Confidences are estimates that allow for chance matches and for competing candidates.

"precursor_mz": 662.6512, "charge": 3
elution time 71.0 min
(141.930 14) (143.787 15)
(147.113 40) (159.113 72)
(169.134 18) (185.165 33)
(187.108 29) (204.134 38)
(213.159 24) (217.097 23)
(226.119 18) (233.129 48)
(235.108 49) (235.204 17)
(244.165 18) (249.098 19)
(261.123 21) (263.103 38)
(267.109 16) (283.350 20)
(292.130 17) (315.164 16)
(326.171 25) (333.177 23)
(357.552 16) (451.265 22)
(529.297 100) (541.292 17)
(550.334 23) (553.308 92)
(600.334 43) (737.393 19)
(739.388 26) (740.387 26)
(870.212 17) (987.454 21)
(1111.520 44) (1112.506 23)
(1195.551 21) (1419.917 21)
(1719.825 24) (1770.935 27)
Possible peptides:
- FDPYEHEALFHAPVEGK, 90%
Molecular formula: C93H128N22O27; Precursor error: -0.1 ppm; Backbone bonds with an ion: 7 of 16; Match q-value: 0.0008; From protein: GrpE protein homolog (grpel1, A0A8P4K2Y8); Neutral mass: 1984.932 Da; Order not fixed by the main ion series: F1-D2, P3-F10, P13-V14
Ion assignments:
147.113  y1+
204.134  y2+
333.177  y3+
529.297  y5+
600.334  y6+
737.393  y7+
263.103  b2+
187.108  y2-NH3+
315.164  y3-H2O+
235.108  a2+
326.171  PVE internal

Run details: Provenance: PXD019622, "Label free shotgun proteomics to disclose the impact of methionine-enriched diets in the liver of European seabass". organism=Dicentrarchus labrax. Conditions of this sample: material: liver; time: 85 days of feeding. For digestion, trypsin was used. Acquisition was done on Q Exactive.